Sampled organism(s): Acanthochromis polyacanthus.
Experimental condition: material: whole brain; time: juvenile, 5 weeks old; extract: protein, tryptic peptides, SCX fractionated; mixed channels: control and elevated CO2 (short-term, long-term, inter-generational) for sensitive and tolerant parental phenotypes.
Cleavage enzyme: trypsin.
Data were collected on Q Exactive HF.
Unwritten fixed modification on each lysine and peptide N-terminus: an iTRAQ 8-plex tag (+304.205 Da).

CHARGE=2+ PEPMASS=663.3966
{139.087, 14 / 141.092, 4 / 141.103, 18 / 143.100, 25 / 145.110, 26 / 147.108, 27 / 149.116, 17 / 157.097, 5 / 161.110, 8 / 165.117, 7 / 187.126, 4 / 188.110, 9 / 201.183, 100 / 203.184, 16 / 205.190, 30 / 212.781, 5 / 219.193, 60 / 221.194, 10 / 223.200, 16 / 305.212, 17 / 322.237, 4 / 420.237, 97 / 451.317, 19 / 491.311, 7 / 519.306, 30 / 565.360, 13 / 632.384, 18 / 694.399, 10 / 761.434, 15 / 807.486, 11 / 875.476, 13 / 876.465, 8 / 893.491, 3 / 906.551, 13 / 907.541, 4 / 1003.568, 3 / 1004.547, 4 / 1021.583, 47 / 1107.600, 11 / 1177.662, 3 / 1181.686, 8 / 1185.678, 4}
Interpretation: DIVEGGK
Estimated confidence: toss-up, 45%
Lower-ranked matches: DVIEGGK - toss-up, 45%
Precursor neutral mass: 1324.779 Da
What each peak is under the best match:
  305.212 whole tag
  420.237 b1+
  451.317 y1+
  491.311 y2-NH3+
  565.360 y3+
  632.384 b3+
  694.399 y4+
  761.434 b4+
  875.476 b6+
  906.551 y6+